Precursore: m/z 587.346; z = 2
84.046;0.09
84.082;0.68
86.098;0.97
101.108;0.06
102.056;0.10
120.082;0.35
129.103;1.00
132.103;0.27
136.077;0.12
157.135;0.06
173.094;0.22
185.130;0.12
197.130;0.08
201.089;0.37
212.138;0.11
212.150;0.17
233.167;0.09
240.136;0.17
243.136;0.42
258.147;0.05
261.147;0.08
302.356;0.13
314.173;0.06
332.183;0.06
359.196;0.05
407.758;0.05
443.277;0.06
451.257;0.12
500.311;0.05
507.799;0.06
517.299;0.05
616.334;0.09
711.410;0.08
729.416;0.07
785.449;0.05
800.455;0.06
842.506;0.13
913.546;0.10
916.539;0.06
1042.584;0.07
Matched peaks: 84.046: imm(E-H2O), 84.082: imm(K-NH3), 86.098: imm(L/I), 101.108: a1, 102.056: imm(E), 132.103: y1, 157.135: int IA-CO, 173.094: int AE-CO, 185.130: int IA, 201.089: int AE, 240.136: b2-H2O, 243.136: y2-H2O, 258.147: b2, 261.147: y2, 314.173: y3-H2O, 332.183: y3, 359.196: b3, 616.334: b5, 711.410: b6-H2O, 729.416: b6, 842.506: b7, 913.546: b8, 916.539: y8, 1042.584: b9
Call: KETEKIIAEL (prob. 99%)
Share of listed intensity explained: 63% | Species: Homo sapiens | Order not shown by the fragments: K1-E2, E4-K5

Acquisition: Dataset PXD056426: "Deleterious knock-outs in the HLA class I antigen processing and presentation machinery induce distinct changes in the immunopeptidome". Sample from Homo sapiens. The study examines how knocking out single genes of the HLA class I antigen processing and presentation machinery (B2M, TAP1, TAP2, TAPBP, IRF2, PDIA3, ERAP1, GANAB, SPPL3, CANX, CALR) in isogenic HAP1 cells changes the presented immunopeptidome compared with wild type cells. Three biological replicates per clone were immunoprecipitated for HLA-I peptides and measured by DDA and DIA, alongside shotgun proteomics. Protease: none. MS2 spectra: HCD, acquired on Q Exactive HF.